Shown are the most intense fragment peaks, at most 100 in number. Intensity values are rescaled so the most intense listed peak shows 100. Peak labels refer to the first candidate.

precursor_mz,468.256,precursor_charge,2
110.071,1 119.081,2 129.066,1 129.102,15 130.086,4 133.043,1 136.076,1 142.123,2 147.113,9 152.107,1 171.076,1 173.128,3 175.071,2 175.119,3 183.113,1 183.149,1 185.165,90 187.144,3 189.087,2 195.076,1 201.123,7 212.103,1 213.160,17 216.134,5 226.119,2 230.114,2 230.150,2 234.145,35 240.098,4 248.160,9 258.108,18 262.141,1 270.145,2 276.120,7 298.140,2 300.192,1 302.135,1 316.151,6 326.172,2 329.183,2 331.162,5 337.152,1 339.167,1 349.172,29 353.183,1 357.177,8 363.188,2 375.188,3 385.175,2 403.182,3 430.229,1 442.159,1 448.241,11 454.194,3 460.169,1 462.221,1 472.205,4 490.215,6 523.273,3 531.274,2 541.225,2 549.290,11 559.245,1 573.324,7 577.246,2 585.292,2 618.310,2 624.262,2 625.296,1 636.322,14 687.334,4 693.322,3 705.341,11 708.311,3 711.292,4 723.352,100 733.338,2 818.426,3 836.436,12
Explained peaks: 129.102 y(1)-H2O+; 130.086 y(1)-NH3+; 147.113 y(1)+; 171.076 internal ST-H2O; 173.128 internal IS-CO; 175.071 internal SS; 183.113 internal IS-H2O; 185.165 a(2)+; 189.087 internal ST; 201.123 internal IS; 213.160 b(2)+; 216.134 y(2)-H2O+; 234.145 y(2)+; 258.108 internal SST-H2O; 276.120 internal SST; 298.140 internal TVD-H2O; 300.192 b(3)+; 302.135 internal VDS; 316.151 internal TVD; 331.162 y(3)-H2O+; 349.172 y(3)+; 375.188 internal SSTV; 403.182 internal STVD; 430.229 y(4)-H2O+; 448.241 y(4)+; 531.274 y(5)-H2O+; 549.290 y(5)+; 618.310 y(6)-H2O+; 636.322 y(6)+; 705.341 y(7)-H2O+; 723.352 y(7)+; 818.426 y(8)-H2O+; 836.436 y(8)+
Best hit: VISSTVDSK, almost certain, 99%
Modifications: none | Formula: C39H70N10O16 | Backbone bonds with an ion: 8 of 8 | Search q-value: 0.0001 | Neutral mass: 934.497 Da | Residues whose order the peaks leave open: none

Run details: Sample conditions: organism: Cuerna striata; material: spermatostyles (pooled from several males); extract: SDS-PAGE gel slice, in-gel tryptic digest; fraction: gel slice 3. Cleaved with trypsin. These spectra were measured on Orbitrap Fusion Lumos.